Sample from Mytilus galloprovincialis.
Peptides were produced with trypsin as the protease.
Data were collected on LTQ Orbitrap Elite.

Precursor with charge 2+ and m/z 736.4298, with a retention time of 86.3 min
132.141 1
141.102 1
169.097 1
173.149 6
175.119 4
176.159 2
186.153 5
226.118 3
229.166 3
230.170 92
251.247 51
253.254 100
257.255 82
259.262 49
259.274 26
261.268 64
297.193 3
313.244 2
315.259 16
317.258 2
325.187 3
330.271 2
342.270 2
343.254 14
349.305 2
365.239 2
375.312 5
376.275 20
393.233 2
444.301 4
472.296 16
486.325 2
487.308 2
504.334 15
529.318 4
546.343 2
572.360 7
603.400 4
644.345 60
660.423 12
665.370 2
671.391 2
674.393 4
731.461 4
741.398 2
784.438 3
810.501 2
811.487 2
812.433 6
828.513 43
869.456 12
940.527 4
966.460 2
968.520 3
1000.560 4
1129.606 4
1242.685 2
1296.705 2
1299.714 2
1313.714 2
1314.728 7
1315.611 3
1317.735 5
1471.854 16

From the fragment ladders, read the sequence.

With m/z 736.4298 and charge 2+, the precursor has a neutral mass of 1470.845 Da.

The y series is read from the C-terminus and starts from water plus a proton (19.018):
y1 376.275: +357.257 = K(+229.16)
y2 504.334: +128.059 = Q
y3 603.400: +99.066 = V
y4 660.423: +57.023 = G
y5 731.461: +71.038 = A
y6 828.513: +97.052 = P
y8 1000.560: +172.047 = a gap that may be D + G (this step gives no order)
y9 1129.606: +129.046 = E
Interval from the last y ion to the full peptide (MH+): 342.25 = L/I with the terminal +229.16

The b ladder begins at 1.007 (a proton) and is read from the N-terminus:
b1 343.254: +342.247 = L/I with the terminal +229.16
b2 472.296: +129.042 = E
b3 529.318: +57.022 = G
b4 644.345: +115.027 = D
b5 741.398: +97.053 = P
b6 812.433: +71.035 = A
b7 869.456: +57.023 = G
b8 968.520: +99.064 = V
Gap from the last b ion to MH+ - H2O: 485.32 = a gap that may be K(+229.16) + Q (this step gives no order)

Result: [TMT6plex]-IEGDPAGVQK[TMT6plex], 1470.845 Da (calculated). The masses do not tell L from I, so that choice is not read from the ladders.

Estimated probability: 0.99
Assignments:
- 376.275: y1 +K[TMT6plex]
- 504.334: y2 +Q
- 603.400: y3 +V
- 660.423: y4 +G
- 731.461: y5 +A
- 828.513: y6 +P
- 1000.560: y8 +GD
- 1129.606: y9 +E
- 343.254: b1 +[TMT6plex]-I
- 472.296: b2 +E
- 529.318: b3 +G
- 644.345: b4 +D
- 741.398: b5 +P
- 812.433: b6 +A
- 869.456: b7 +G
- 968.520: b8 +V
- 486.325: y2-H2O
- 487.308: y2-NH3
- 811.487: y6-NH3
- 315.259: a1
- 444.301: a2
- 784.438: a6
- 940.527: a8
- 1471.854: parent
- 226.118: int PAG
- 325.187: int PAGV
- 230.170: cleaved tag